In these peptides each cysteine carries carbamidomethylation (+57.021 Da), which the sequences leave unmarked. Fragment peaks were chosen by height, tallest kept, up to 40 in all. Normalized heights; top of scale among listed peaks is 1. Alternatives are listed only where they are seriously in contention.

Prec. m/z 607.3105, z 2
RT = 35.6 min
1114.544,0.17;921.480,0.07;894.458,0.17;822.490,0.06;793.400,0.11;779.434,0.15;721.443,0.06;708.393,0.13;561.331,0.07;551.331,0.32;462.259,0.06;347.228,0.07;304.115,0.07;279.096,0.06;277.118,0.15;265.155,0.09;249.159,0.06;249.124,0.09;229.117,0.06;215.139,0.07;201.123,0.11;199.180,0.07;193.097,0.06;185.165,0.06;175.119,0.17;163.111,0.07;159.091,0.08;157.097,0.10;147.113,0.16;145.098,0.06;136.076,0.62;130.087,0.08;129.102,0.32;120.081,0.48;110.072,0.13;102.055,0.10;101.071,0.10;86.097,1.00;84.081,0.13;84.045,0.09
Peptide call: VGYDAFVDSLK
Probability: 99%
Other contenders: none
PTMs: none
Elemental formula: C56H84N12O18
Calculated mass: 1212.6027 Da
Precursor mass error: +3.1 ppm
Explained intensity: 64%
Bond coverage: 9 of 10
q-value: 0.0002
Observed mass: 1212.606 Da
Order taken from the database: S9-L10
Fragment ions: immonium L/I at 86.097; immonium Y at 136.076; immonium F at 120.081; a2+ at 129.102; y10+ at 1114.544; y8+ at 894.458; y1+ at 147.113; y7+ at 779.434; y6+ at 708.393; immonium K-NH3 at 84.081; int. SL at 201.123; b2+ at 157.097; y1-NH3+ at 130.087; y5+ at 561.331; y3+ at 347.228; int. YD at 279.096; y4+ at 462.259

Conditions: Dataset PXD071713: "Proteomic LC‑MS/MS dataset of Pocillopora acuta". The sample comes from Pocillopora acuta. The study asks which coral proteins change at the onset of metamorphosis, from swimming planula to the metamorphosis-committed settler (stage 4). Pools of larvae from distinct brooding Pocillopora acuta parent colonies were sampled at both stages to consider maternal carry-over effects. Digestion: trypsin. Spectra were acquired by HCD fragmentation; the instrument was Q Exactive HF.